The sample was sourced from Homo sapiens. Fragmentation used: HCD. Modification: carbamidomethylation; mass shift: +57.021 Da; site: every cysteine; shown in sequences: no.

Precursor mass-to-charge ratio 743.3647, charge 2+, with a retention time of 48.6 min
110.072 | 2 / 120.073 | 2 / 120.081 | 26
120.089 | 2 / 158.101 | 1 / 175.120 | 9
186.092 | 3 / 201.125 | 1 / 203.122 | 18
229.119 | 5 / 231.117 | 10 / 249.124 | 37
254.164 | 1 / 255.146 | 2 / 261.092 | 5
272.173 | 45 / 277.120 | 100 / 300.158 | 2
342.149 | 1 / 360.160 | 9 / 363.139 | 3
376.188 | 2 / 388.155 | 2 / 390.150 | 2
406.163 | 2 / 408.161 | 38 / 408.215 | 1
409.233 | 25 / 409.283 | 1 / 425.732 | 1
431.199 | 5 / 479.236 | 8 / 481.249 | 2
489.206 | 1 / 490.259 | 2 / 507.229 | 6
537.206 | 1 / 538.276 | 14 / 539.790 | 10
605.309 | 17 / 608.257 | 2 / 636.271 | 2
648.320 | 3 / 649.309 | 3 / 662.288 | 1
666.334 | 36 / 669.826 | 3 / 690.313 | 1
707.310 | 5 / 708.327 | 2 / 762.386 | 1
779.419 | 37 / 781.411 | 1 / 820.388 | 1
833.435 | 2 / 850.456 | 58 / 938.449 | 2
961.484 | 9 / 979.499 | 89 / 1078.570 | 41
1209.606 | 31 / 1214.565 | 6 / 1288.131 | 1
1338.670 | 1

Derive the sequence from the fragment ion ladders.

At charge 2+, a precursor m/z of 743.3647 gives a neutral mass of 1484.715 Da.

The y series is read from the C-terminus and starts from water plus a proton (19.018):
y1 175.120: +156.102 = R
y2 272.173: +97.053 = P
y3 409.233: +137.060 = H
y4 538.276: +129.043 = E
y5 666.334: +128.058 = Q
y6 779.419: +113.085 = L/I
y7 850.456: +71.037 = A
y8 979.499: +129.043 = E
y9 1078.570: +99.071 = V
y10 1209.606: +131.036 = M
Between the last y ion and the whole peptide (MH+): 276.12 = a gap that fits E + F (order open)

With a proton (1.007) as the starting point, the b ladder from the N-terminus reads:
b2 277.120: +276.113 = a gap that fits E + F (order open)
b3 408.161: +131.041 = M
b4 507.229: +99.068 = V
b5 636.271: +129.042 = E
b6 707.310: +71.039 = A
b7 820.388: +113.078 = L/I
b ion 1214.565: +394.177 = a stretch of undetermined residues
How far from the last b ion to MH+ minus water? 253.15 = a gap that fits P + R (order open)

So far the sequence reads [276.113]MVEALQEHPR, with masses in place of the unread parts. Each L may be isoleucine.

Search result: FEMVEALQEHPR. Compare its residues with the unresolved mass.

- FE: calculated 276.111, observed 276.113
Peptide mass: 1484.708 Da (calculated).

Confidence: 99%
Annotated peaks:
175.120  y1
272.173  y2
409.233  y3
538.276  y4
666.334  y5
779.419  y6
850.456  y7
425.732  y7++
979.499  y8
490.259  y8++
1078.570  y9
539.790  y9++
1209.606  y10
605.309  y10++
669.826  y11++
277.120  b2
408.161  b3
507.229  b4
636.271  b5
707.310  b6
820.388  b7
1214.565  b10
254.164  y2-H2O
255.146  y2-NH3
648.320  y5-H2O
649.309  y5-NH3
762.386  y6-NH3
833.435  y7-NH3
961.484  y8-H2O
481.249  y8-H2O++
390.150  b3-H2O
249.124  a2
479.236  a4
201.125  VE-CO internal
203.122  MV-CO internal
229.119  VE internal
231.117  MV internal
261.092  EM internal
300.158  VEA internal
342.149  EMV-H2O internal
360.160  EMV internal
431.199  MVEA internal
489.206  EMVE internal
110.072  H immonium
120.081  F immonium